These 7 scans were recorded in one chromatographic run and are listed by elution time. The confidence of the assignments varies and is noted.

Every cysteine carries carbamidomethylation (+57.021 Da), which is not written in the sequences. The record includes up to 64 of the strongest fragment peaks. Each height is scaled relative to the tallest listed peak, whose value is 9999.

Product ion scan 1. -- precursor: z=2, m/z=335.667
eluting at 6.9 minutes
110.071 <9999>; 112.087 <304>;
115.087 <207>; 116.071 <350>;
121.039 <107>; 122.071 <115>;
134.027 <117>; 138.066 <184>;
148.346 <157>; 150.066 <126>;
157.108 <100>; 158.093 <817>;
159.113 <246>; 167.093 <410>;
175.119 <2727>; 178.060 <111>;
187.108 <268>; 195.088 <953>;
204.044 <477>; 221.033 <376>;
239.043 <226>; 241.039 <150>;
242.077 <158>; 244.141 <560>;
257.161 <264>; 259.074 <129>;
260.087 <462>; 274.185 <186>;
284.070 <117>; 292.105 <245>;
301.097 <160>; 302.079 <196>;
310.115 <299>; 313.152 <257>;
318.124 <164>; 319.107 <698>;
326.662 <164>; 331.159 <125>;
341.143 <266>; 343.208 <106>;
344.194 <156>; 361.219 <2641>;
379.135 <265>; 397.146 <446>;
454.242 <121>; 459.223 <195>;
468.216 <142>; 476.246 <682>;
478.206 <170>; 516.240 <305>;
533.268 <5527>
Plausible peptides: no peptide assigned

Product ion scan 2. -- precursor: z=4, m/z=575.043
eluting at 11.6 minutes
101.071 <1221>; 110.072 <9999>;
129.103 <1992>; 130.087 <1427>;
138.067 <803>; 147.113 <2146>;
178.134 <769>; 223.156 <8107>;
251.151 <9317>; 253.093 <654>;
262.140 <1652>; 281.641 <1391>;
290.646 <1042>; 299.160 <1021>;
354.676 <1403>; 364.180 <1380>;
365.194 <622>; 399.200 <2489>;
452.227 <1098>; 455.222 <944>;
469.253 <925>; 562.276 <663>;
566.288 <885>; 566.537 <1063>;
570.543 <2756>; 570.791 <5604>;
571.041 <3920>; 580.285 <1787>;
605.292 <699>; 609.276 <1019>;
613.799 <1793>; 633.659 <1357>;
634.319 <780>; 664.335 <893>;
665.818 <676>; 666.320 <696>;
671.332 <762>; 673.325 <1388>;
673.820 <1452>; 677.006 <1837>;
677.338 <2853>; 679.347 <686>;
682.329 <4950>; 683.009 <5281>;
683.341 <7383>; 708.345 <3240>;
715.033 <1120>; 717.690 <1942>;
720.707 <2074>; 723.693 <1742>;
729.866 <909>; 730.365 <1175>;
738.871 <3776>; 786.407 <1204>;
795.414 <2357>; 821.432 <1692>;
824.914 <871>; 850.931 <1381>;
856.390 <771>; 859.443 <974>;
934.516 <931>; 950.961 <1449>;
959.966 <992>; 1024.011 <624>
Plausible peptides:
- HLGGSQQLLHNKQEGRDHDK (0.99)
Monoisotopic mass: 2296.1421 Da
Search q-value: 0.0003
Interpreted peaks: [(101.071, "Imm-Q"), (110.072, "Imm-H"), (129.103, "y1-H2O"), (130.087, "y1-NH3"), (147.113, "y1"), (223.156, "a2"), (251.151, "b2"), (253.093, "int(DH)"), (262.140, "y2"), (281.641, "b6-H2O^2"), (290.646, "b6^2"), (354.676, "b7^2"), (364.180, "y6^2"), (365.194, "b4"), (399.200, "y3"), (452.227, "b5"), (455.222, "y11^3"), (562.276, "b6-H2O"), (570.543, "precursor-H2O^4"), (570.791, "precursor-NH3^4"), (571.041, "precursor-NH3^4 isotope"), (580.285, "b6"), (605.292, "y10-NH3^2"), (613.799, "y10^2"), (633.659, "b17^3"), (673.325, "y11-H2O^2"), (673.820, "y11-NH3^2"), (679.347, "b18^3"), (682.329, "y11^2"), (683.009, "y18^3"), (683.341, "y18^3 isotope"), (708.345, "b7"), (717.690, "b19^3"), (720.707, "y19^3"), (729.866, "y12-H2O^2"), (730.365, "y12-NH3^2"), (738.871, "y12^2"), (786.407, "y13-H2O^2"), (795.414, "y13^2"), (821.432, "b8"), (850.931, "y14-NH3^2"), (856.390, "y7"), (859.443, "y14^2"), (934.516, "b9"), (1024.011, "y18^2")]

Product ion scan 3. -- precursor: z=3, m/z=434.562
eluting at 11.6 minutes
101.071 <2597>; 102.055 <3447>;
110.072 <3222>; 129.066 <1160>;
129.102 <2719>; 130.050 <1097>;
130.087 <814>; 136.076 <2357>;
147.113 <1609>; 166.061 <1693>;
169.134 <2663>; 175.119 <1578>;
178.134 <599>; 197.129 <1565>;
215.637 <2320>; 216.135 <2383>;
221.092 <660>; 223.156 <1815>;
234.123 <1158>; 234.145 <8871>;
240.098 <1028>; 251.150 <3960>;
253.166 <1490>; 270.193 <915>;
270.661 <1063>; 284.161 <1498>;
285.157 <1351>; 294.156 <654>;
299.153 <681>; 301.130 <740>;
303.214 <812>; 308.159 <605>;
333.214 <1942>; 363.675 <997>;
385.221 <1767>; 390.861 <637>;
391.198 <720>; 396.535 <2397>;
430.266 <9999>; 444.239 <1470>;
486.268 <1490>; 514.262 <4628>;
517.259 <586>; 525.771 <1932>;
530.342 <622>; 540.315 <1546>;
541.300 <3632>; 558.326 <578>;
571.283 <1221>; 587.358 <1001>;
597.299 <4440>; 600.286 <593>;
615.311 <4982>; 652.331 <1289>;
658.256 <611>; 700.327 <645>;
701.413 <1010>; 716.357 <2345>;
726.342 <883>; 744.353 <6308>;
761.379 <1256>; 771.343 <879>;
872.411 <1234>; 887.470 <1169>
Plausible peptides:
- LRDETEQPVSK (0.99)
Monoisotopic mass: 1300.6623 Da
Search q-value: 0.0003
Interpreted peaks: [(101.071, "Imm-Q"), (102.055, "Imm-E"), (129.102, "y1-H2O"), (130.087, "y1-NH3"), (147.113, "y1"), (169.134, "int(PV-CO)"), (197.129, "int(PV)"), (215.637, "y4^2"), (216.135, "y2-H2O"), (234.145, "y2"), (253.166, "b2-NH3"), (270.193, "b2"), (270.661, "y5-H2O^2"), (284.161, "int(PVS)"), (299.153, "b5-H2O^2"), (308.159, "b5^2"), (333.214, "y3"), (363.675, "b6-H2O^2"), (385.221, "b3"), (430.266, "y4"), (486.268, "a4"), (514.262, "b4"), (525.771, "b9-H2O^2"), (540.315, "y5-H2O"), (541.300, "y5-NH3"), (558.326, "y5"), (597.299, "b5-H2O"), (615.311, "b5"), (716.357, "a6"), (726.342, "b6-H2O"), (744.353, "b6"), (872.411, "b7")]

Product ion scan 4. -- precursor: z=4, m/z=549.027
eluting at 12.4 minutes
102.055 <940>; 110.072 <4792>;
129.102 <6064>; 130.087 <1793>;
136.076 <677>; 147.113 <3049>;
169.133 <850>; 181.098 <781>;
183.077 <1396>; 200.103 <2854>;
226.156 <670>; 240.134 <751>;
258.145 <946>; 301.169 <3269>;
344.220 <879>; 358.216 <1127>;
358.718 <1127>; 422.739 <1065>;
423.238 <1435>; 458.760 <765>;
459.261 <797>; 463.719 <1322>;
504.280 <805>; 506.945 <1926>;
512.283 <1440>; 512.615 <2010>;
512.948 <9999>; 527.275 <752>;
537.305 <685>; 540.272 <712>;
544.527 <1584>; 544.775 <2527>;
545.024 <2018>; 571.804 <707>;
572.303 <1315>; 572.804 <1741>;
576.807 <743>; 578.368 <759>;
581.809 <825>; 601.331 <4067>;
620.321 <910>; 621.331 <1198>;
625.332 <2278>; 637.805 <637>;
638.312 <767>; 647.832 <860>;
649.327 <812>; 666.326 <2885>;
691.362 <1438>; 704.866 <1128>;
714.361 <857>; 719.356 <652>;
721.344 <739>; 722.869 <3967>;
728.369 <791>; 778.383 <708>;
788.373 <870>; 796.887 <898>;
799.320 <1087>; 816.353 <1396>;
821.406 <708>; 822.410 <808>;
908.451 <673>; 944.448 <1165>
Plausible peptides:
- QADRESEKPVDSLHPGAGTAK (0.90)
Monoisotopic mass: 2192.0822 Da
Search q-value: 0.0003
Interpreted peaks: [(102.055, "Imm-E"), (110.072, "Imm-H"), (129.102, "y1-H2O"), (130.087, "y1-NH3"), (147.113, "y1"), (183.077, "b2-NH3"), (200.103, "b2"), (301.169, "y7^2"), (463.719, "b8-H2O^2"), (504.280, "y6"), (527.275, "y11^2"), (544.527, "precursor-H2O^4"), (544.775, "precursor-NH3^4"), (545.024, "precursor-NH3^4 isotope"), (576.807, "y12^2"), (601.331, "y7"), (625.332, "y13^2"), (719.356, "b13-H2O^2"), (728.369, "b13^2"), (788.373, "b14-NH3^2"), (796.887, "b14^2"), (799.320, "b7-NH3"), (816.353, "b7"), (944.448, "b8")]

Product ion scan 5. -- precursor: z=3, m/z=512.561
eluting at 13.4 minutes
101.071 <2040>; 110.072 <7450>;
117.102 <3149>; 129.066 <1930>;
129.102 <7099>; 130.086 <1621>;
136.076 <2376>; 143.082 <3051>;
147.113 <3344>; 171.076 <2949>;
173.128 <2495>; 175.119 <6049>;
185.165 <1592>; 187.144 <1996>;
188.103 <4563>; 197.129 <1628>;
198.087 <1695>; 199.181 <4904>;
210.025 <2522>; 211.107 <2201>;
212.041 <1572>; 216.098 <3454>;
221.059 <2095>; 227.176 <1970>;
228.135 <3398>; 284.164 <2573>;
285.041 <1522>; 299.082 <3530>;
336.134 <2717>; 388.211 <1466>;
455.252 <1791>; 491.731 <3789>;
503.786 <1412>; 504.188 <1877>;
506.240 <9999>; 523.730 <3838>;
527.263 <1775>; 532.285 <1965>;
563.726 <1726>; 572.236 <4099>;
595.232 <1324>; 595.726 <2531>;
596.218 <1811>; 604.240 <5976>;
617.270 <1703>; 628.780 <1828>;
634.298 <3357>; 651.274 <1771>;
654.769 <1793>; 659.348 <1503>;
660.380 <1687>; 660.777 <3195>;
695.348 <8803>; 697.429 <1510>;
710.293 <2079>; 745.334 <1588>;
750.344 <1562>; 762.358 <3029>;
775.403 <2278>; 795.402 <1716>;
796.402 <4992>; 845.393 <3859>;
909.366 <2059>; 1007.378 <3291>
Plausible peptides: unassigned

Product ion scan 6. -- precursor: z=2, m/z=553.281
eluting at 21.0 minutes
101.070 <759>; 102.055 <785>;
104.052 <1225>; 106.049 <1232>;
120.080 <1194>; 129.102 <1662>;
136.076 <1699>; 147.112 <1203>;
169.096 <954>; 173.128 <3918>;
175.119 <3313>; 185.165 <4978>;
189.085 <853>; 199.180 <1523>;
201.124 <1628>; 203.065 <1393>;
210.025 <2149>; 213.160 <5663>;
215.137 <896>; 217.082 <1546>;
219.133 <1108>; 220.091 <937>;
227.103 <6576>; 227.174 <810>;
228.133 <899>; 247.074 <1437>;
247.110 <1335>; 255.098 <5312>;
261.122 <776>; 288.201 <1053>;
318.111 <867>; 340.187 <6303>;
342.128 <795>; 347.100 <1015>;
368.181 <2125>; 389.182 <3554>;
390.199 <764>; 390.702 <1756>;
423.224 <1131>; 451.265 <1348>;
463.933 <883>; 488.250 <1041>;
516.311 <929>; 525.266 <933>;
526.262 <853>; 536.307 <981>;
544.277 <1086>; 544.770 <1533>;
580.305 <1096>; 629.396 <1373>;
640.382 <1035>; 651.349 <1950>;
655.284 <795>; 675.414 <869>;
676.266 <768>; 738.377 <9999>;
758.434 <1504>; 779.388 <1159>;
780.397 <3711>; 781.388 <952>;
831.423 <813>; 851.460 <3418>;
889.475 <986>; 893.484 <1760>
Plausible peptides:
- TDMELEVLR (0.90)
Monoisotopic mass: 1104.5485 Da
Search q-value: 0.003
Interpreted peaks: [(102.055, "Imm-E"), (104.052, "Imm-M"), (175.119, "y1"), (189.085, "a2"), (217.082, "b2"), (288.201, "y2"), (516.311, "y4"), (544.277, "precursor-H2O^2"), (544.770, "precursor-NH3^2"), (629.396, "y5"), (758.434, "y6"), (889.475, "y7")]

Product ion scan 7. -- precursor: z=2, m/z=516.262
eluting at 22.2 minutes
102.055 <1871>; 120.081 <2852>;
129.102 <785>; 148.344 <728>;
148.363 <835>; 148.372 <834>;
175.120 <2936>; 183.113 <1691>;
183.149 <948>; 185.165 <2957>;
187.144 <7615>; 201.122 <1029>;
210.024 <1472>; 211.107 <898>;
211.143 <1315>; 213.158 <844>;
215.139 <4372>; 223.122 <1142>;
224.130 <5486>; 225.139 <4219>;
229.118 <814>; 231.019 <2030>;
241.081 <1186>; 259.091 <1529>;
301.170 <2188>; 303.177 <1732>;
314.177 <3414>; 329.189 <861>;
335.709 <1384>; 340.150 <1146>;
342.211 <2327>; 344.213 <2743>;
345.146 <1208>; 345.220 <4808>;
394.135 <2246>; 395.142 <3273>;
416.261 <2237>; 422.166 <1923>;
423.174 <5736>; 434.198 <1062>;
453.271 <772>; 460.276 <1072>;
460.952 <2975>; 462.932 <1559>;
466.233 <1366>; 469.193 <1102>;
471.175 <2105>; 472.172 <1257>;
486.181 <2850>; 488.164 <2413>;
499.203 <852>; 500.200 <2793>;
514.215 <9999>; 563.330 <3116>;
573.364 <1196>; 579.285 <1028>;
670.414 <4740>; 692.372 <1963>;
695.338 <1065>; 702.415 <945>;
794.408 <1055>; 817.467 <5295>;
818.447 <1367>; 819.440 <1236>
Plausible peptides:
- (pyro)-QVEEFLQR (0.90)
Monoisotopic mass: 1030.5084 Da
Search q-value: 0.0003
Interpreted peaks: [(102.055, "Imm-E"), (120.081, "Imm-F"), (175.120, "y1"), (183.113, "a2"), (211.107, "b2"), (303.177, "y2"), (340.150, "b3"), (416.261, "y3"), (469.193, "b4"), (563.330, "y4"), (692.372, "y5")]

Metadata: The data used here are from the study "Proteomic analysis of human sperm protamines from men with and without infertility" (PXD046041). Sample origin: Homo sapiens. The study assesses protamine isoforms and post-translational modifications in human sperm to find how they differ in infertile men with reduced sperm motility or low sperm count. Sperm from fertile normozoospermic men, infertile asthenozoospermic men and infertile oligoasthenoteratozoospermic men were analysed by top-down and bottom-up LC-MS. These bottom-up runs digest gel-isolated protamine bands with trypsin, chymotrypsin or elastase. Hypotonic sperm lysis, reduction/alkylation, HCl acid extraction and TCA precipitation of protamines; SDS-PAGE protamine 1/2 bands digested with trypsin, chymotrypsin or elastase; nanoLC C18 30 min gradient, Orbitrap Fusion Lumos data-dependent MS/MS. Sample conditions: material: sperm; extract: acid-extracted protamines, gel bands of protamine 1 and 2. Digested with trypsin. Acquisition instrument: Orbitrap Fusion Lumos.